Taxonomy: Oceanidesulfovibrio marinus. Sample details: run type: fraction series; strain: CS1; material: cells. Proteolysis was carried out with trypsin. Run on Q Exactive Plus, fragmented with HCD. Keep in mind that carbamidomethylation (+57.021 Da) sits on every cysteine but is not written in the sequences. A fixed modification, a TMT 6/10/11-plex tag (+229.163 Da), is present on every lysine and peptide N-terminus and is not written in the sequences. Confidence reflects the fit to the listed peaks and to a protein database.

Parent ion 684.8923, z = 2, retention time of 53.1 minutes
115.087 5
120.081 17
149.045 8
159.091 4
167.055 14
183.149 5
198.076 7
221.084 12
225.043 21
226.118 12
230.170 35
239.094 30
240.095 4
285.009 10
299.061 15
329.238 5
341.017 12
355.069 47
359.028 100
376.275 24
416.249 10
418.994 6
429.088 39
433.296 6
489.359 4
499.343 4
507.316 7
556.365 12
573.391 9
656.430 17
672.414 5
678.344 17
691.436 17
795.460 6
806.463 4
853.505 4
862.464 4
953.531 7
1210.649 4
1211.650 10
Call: WFDALMK
Probability correct: 0.99
Modified residues: only the fixed ones
Elemental formula: C60[13C]8H103N11[15N]2O14S
Mass error: +1.7 ppm
Explained intensity: 25%
Bond coverage: 5 of 6
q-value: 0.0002
Measured neutral mass: 1367.770 Da
Labelled peaks:
- 376.275: y1
- 507.316: y2
- 691.436: y4
- 806.463: y5
- 953.531: y6
- 416.249: b1
- 678.344: b3
- 862.464: b5
- 120.081: F immonium
- 159.091: W immonium
- 230.170: whole tag